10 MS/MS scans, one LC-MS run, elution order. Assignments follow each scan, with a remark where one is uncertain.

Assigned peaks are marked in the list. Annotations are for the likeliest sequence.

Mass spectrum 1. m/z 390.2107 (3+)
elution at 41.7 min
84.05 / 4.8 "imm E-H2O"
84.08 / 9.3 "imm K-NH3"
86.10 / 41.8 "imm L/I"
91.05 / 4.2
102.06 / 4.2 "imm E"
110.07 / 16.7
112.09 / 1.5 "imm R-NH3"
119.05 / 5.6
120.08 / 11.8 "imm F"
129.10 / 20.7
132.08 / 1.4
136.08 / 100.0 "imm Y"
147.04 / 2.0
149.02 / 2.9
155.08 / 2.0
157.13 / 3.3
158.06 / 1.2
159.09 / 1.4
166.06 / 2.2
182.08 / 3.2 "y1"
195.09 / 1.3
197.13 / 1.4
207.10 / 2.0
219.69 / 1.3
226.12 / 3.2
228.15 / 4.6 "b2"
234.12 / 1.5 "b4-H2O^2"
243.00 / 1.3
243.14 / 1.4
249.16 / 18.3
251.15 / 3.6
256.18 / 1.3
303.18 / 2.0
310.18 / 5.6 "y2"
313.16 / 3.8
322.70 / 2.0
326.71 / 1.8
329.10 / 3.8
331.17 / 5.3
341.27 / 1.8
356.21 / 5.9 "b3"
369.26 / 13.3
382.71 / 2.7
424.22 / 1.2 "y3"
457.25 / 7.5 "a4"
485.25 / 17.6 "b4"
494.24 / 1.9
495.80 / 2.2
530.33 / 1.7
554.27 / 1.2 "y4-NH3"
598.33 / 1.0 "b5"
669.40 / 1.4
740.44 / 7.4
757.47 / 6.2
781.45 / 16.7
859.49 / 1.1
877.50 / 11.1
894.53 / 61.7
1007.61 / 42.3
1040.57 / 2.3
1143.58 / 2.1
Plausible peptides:
#1 RAQEIFNKY (98%)
Modified residues: none
Calculated mass: 1167.6037 Da
Neutral mass: 1167.610 Da
Residues the ladder does not order: R1-A2

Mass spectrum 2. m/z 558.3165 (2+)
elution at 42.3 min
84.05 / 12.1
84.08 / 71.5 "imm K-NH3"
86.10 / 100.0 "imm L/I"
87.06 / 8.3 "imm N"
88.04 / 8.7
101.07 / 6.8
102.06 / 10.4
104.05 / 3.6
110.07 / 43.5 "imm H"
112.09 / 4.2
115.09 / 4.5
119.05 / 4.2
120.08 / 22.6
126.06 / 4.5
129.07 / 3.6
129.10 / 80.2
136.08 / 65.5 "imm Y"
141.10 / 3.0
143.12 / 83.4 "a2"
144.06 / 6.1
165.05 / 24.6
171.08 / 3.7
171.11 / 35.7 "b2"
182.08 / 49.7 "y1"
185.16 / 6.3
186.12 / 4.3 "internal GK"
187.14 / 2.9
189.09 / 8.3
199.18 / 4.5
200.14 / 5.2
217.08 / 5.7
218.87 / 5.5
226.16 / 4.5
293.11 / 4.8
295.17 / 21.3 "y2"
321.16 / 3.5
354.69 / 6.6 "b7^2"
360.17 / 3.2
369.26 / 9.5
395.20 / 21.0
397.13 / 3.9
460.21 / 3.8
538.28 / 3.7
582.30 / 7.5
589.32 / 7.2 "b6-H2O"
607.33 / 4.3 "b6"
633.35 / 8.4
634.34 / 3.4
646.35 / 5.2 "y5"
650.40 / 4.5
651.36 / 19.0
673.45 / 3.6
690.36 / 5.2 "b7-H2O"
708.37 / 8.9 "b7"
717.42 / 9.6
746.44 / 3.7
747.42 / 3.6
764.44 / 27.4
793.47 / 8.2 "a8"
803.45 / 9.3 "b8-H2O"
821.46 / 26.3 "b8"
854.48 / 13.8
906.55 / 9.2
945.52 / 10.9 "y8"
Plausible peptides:
#1 AVNGKHTLLY (95%)
Modified residues: none
Calculated mass: 1114.6135 Da
Neutral mass: 1114.618 Da
Residues the ladder does not order: A1-V2, N3-K5

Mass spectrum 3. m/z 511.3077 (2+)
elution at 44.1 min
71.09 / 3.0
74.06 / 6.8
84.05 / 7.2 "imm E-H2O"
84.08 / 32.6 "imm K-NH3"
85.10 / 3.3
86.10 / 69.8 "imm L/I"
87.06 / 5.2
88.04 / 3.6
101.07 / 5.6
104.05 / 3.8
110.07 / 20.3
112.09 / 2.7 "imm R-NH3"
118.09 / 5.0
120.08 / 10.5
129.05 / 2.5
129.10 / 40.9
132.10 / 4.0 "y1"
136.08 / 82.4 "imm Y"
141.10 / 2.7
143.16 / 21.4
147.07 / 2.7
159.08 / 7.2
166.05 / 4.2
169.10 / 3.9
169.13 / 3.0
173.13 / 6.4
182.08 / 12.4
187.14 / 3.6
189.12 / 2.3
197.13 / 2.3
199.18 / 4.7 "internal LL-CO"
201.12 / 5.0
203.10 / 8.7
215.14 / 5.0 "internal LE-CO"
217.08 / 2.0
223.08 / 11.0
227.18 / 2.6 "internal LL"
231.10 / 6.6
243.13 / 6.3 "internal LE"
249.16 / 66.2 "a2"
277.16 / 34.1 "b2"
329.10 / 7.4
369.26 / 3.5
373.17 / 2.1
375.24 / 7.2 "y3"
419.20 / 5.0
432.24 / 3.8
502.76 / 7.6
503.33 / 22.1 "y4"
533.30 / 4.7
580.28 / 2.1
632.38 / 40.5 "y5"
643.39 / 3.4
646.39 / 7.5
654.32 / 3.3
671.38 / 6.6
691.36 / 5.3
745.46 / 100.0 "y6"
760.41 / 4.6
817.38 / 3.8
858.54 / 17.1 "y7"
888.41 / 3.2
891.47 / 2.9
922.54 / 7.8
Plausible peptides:
#1 YLLEKSRL (60%)
#2 YLLEKTRV (30%)
Neutral mass: 1020.601 Da

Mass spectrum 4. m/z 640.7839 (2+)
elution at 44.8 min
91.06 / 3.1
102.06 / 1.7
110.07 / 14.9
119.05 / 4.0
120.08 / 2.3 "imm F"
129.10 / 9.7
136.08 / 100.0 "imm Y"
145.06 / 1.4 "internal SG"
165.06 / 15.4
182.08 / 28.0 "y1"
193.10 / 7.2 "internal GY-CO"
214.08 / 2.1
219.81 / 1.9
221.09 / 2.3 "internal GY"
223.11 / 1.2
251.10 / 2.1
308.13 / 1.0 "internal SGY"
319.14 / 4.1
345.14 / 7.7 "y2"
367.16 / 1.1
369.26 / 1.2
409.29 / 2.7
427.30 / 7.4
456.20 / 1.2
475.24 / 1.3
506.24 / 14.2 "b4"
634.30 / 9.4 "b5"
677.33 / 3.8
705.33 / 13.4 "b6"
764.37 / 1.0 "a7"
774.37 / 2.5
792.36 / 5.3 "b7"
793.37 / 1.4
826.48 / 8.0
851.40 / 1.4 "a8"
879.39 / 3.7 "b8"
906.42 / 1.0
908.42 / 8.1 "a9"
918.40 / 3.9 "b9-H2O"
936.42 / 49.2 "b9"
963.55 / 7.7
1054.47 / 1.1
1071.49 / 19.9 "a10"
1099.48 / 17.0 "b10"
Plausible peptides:
#1 RSFDQASSGYY (98%)
Modified residues: none
Calculated mass: 1279.5469 Da
Neutral mass: 1279.553 Da
Residues the ladder does not order: R1-D4

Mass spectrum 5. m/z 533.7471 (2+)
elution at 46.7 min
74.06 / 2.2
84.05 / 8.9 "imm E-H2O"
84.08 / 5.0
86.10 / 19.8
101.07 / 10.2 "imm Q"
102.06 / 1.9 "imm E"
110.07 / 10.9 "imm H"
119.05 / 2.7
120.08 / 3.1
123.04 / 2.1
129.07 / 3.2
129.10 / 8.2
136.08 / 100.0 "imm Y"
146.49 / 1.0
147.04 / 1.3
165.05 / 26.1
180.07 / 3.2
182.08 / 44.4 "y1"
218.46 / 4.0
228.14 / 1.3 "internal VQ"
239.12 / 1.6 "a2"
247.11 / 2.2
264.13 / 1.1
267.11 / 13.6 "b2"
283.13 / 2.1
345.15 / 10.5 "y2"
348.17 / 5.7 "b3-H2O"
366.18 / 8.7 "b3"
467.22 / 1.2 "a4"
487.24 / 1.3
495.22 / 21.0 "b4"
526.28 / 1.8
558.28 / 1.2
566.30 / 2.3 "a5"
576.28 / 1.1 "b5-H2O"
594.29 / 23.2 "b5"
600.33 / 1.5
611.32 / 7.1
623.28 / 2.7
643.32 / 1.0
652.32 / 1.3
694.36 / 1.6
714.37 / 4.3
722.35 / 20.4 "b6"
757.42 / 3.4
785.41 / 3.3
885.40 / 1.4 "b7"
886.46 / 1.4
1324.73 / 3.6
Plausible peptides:
#1 HEVEVQYY (95%)
Modified residues: none
Calculated mass: 1065.4767 Da
Neutral mass: 1065.480 Da
Residues the ladder does not order: H1-E2

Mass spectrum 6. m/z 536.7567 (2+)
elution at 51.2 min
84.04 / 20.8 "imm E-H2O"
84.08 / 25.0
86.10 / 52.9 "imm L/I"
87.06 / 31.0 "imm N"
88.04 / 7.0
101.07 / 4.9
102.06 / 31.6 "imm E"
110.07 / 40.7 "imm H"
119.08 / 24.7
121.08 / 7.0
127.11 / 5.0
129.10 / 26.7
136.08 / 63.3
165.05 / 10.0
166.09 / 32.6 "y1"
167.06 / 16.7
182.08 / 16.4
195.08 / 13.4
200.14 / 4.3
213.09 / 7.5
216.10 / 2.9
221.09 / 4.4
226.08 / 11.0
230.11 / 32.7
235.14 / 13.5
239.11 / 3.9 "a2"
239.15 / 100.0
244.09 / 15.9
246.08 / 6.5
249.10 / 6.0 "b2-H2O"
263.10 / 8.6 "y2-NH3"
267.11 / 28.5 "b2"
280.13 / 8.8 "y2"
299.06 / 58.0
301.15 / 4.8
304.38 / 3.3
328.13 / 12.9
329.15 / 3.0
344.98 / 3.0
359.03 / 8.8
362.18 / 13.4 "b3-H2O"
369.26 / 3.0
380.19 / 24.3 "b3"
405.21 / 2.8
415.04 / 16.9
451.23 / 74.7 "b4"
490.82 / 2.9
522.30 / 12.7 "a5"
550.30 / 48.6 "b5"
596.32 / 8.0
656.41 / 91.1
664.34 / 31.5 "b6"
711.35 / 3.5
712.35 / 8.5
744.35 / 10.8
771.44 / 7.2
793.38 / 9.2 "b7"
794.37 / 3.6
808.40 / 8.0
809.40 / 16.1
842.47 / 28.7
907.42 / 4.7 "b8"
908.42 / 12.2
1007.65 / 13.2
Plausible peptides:
#1 HEIAVNENF (99%)
Modified residues: none
Calculated mass: 1071.4985 Da
Neutral mass: 1071.499 Da
Residues the ladder does not order: H1-E2

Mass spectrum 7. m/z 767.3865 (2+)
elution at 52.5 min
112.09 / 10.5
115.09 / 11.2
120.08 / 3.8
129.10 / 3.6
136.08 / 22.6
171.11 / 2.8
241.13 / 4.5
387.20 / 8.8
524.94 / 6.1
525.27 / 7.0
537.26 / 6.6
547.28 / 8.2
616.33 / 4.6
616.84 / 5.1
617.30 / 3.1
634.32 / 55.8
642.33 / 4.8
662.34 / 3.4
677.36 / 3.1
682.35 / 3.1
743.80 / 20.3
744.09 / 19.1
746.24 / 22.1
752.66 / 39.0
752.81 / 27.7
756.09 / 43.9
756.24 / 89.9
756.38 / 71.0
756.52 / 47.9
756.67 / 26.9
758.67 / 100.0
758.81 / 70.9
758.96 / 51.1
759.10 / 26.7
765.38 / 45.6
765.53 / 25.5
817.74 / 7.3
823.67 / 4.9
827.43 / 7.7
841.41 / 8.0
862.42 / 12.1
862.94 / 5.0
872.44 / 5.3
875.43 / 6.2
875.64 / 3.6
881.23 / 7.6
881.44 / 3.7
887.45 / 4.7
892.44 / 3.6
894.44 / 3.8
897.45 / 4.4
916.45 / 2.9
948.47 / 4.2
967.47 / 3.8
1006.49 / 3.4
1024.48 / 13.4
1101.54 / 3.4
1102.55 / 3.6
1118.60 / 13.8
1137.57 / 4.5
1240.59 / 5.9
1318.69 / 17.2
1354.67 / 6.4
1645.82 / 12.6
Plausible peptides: none found
Neutral mass: 1532.758 Da

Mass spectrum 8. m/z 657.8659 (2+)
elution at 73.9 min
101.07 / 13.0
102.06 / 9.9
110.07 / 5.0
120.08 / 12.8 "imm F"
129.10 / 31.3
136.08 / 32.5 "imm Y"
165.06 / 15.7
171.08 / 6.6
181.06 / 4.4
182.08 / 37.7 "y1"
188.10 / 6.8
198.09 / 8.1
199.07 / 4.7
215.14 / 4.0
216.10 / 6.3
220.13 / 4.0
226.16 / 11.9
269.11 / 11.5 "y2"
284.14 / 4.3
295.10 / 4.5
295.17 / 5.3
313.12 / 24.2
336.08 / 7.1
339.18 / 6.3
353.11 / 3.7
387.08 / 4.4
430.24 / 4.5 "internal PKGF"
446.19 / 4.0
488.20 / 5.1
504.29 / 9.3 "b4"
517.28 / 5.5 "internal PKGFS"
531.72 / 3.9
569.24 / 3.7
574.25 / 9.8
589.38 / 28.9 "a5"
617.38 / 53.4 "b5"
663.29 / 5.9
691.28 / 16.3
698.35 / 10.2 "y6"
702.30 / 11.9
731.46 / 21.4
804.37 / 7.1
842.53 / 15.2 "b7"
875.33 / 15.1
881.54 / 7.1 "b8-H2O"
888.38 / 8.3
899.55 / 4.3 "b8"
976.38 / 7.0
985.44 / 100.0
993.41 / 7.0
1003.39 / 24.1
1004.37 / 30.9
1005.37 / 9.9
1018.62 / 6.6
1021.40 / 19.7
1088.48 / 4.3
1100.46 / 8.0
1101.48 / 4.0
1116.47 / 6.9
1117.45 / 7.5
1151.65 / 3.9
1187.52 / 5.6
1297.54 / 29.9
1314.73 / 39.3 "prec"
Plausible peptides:
#1 RFLSIPKGFSY (95%)
Modified residues: none
Calculated mass: 1313.7132 Da
Neutral mass: 1313.717 Da
Residues the ladder does not order: R1-S4, P6-K7

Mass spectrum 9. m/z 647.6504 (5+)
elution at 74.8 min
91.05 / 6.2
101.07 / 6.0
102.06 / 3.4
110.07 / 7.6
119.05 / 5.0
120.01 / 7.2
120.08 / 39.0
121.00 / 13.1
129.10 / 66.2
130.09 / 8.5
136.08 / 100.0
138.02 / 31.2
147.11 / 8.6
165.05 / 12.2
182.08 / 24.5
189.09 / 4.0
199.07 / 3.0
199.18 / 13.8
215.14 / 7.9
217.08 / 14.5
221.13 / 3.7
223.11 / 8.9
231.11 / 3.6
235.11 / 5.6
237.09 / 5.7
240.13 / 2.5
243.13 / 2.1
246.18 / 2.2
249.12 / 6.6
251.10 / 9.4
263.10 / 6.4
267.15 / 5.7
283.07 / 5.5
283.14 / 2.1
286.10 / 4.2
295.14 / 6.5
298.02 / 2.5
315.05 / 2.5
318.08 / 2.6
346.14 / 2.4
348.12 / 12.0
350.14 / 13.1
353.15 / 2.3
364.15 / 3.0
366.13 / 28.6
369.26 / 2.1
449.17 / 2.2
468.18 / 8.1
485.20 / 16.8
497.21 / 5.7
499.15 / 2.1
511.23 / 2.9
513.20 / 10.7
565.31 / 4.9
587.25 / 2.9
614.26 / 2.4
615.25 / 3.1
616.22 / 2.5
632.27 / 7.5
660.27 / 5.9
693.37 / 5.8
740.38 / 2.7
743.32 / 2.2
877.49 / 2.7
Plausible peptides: none found
Neutral mass: 3233.216 Da

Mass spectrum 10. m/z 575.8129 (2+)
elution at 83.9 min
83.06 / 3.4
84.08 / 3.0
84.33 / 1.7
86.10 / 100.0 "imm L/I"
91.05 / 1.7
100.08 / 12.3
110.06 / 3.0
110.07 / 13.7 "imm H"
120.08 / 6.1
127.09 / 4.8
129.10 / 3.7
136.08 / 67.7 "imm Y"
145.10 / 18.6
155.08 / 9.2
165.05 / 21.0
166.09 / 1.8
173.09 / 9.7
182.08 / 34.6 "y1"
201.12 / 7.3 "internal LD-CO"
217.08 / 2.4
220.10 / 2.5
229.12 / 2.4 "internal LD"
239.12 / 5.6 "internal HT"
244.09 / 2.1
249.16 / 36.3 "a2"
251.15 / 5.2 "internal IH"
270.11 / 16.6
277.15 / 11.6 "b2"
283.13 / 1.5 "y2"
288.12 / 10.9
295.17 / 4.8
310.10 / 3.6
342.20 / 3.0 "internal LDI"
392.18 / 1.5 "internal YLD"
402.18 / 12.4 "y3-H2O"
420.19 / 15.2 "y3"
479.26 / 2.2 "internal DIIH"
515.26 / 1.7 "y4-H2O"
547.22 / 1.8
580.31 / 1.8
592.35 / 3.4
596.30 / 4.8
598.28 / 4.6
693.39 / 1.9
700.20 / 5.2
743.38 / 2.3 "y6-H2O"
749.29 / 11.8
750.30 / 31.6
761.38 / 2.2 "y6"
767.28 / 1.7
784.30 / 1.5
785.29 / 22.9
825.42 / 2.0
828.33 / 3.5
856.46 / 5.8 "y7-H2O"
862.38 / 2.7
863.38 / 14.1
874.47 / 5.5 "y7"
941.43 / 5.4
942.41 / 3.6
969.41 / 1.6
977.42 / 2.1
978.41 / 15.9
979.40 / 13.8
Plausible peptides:
#1 IYLDIIHTY (90%)
Modified residues: none
Calculated mass: 1149.6070 Da
Neutral mass: 1149.611 Da
Residues the ladder does not order: I1-Y2, D4-I6

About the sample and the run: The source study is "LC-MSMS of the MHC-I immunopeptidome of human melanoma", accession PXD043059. Sample from Homo sapiens. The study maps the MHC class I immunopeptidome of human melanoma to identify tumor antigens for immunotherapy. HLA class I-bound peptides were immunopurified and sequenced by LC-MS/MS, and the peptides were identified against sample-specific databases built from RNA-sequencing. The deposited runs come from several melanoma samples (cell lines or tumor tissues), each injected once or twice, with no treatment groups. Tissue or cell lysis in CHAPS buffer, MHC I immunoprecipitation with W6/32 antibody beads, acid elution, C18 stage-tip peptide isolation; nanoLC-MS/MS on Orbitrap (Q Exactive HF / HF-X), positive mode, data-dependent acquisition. Experimental condition: extract: MHC class I immunoprecipitated peptides. The peptides were measured without protease digestion.